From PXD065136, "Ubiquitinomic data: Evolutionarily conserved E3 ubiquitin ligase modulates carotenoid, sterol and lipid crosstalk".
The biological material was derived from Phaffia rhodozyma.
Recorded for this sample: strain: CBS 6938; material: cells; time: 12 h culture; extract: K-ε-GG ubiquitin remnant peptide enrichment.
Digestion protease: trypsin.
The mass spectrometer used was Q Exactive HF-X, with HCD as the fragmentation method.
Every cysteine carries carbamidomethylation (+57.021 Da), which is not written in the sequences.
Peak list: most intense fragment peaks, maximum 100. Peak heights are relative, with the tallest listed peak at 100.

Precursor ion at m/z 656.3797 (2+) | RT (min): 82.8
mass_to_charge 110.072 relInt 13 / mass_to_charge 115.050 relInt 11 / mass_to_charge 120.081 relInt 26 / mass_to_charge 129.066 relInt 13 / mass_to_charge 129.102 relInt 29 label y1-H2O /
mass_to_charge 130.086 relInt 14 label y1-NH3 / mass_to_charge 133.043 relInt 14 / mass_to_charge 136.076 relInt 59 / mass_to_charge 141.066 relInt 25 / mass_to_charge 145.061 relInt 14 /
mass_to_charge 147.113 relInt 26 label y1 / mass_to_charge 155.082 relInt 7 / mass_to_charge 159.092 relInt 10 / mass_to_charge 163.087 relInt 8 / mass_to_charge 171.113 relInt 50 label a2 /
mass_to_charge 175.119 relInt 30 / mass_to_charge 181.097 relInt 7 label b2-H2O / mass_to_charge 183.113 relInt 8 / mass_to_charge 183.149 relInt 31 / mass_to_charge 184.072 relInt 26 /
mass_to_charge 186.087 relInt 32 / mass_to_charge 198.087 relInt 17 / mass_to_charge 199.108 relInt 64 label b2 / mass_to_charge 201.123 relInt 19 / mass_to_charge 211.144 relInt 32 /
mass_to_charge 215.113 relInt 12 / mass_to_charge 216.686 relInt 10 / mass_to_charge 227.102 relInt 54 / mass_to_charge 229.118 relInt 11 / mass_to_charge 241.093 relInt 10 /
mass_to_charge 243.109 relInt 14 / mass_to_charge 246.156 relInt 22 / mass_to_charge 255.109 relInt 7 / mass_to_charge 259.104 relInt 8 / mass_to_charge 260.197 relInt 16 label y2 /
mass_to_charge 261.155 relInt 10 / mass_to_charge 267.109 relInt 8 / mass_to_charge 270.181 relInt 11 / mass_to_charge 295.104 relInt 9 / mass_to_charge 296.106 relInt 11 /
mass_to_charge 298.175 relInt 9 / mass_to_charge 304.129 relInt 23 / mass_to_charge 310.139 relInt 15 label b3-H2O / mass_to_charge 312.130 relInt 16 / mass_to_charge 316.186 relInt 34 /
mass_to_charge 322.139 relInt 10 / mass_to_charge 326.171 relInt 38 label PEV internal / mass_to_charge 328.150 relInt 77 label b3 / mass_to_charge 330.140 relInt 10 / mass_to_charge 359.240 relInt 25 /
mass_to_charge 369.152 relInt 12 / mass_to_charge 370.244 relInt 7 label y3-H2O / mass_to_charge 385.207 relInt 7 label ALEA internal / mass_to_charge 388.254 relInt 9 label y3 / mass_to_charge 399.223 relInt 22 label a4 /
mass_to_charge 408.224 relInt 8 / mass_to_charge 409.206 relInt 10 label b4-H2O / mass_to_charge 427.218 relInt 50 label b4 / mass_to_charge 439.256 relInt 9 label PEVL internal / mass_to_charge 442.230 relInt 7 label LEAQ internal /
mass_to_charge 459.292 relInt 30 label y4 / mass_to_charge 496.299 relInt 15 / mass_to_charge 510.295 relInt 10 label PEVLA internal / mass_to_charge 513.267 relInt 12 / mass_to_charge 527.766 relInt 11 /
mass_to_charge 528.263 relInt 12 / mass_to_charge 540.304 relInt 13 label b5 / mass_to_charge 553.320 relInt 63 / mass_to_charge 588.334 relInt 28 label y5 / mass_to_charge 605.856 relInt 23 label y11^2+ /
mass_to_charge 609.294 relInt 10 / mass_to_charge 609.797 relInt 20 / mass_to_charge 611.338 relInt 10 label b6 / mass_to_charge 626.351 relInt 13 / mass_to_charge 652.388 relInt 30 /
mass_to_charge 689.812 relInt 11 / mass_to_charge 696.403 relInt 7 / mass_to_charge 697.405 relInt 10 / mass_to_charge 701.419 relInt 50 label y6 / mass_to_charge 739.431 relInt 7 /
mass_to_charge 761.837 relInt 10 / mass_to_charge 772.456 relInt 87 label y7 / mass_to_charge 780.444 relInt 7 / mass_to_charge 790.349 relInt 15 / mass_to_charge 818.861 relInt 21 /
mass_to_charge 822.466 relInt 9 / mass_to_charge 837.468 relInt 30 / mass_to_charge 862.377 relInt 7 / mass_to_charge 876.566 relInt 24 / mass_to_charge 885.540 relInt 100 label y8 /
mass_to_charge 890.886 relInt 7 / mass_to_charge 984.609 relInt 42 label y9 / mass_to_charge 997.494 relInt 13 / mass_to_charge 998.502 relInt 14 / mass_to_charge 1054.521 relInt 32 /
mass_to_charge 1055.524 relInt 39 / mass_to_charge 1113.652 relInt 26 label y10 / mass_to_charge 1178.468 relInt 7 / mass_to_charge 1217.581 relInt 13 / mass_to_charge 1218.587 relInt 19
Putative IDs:
- TPEVLALEAQIK [high]
Precursor mass error: +0.2 ppm
Explained intensity: 42%
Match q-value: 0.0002
Protein match: methionine--tRNA ligase (A0A0F7SKF8)
Location: 645-656
Measured neutral mass: 1310.745 Da
Looks chimeric with: GGAGSGGGSCYGCGQVGHLAR (3+, m/z 655.62): 115.050 -> b2, 175.119 -> y1, 186.087 -> b3, 243.109 -> b4, 246.156 -> y2, 330.140 -> b5, 359.240 -> y3, 496.299 -> y4, 553.320 -> y5, 652.388 -> y6, 780.444 -> y7, 837.468 -> y8, 997.494 -> y9, 1054.521 -> y10, 1217.581 -> y11